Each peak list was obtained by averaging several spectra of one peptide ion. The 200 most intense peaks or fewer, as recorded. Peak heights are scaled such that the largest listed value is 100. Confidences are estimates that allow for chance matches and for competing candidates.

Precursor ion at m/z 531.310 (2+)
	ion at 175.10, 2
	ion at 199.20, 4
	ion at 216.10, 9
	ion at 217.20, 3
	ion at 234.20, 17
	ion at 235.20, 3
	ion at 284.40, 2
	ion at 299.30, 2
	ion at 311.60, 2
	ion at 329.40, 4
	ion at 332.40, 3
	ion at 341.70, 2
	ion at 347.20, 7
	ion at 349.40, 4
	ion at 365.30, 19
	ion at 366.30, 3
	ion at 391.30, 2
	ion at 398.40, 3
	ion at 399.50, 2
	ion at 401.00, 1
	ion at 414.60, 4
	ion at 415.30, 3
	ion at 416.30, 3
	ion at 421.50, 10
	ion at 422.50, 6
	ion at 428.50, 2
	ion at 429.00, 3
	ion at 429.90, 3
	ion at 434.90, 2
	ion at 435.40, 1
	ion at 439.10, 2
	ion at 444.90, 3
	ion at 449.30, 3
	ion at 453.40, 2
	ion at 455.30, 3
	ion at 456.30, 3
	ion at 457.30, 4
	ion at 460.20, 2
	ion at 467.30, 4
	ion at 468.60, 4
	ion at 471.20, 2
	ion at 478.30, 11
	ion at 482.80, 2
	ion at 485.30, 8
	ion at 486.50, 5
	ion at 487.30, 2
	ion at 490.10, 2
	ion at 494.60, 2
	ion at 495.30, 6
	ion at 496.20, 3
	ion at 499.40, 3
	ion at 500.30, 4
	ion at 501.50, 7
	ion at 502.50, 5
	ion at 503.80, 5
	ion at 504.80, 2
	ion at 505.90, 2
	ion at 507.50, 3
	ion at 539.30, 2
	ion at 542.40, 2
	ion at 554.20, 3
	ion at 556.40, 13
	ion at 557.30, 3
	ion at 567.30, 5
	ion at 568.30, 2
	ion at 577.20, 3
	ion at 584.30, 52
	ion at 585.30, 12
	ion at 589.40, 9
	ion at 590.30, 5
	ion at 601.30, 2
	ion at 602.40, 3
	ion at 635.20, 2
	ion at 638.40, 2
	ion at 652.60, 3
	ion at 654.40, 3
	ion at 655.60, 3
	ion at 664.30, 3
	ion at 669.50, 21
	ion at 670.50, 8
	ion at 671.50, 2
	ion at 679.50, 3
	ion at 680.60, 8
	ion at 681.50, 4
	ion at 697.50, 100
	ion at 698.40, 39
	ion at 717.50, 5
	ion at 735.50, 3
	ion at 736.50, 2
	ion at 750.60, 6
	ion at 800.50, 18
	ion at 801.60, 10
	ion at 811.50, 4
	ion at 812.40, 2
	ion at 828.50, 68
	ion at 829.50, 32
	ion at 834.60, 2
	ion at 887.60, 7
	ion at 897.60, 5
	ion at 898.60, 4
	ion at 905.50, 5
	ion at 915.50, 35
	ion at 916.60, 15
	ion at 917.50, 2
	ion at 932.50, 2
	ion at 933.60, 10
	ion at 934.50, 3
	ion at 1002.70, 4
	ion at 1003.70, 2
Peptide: RAVASVLMSK
Confidence: very high
Theoretical neutral mass: 1060.6063 Da | Cleavages seen: 8 of 9 | Protein: Bifunctional aldehyde-alcohol dehydrogenase AdhE (adhE, P0A9Q7) | Location: 229-238
Peak annotations: 234.20 = y2, 365.30 = y3, 478.30 = y4, 664.30 = y6, 735.50 = y7, 905.50 = y9, 485.30 = b5, 584.30 = b6, 697.50 = b7, 828.50 = b8, 915.50 = b9, 216.10 = y2-H2O, 347.20 = y3-H2O, 717.50 = y7-H2O, 467.30 = b5-H2O, 567.30 = b6-NH3, 679.50 = b7-H2O, 811.50 = b8-NH3, 897.60 = b9-H2O, 556.40 = a6, 669.50 = a7, 800.50 = a8, 366.30 = y3 isotope, 585.30 = b6 isotope, 698.40 = b7 isotope, 736.50 = y7 isotope, 812.40 = b8-NH3 isotope, 829.50 = b8 isotope, 916.60 = b9 isotope

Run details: The sample was prepared from Escherichia coli. Ion dissociation was performed by CID. Low-resolution MS/MS; allow 0.5 m/z on fragment masses.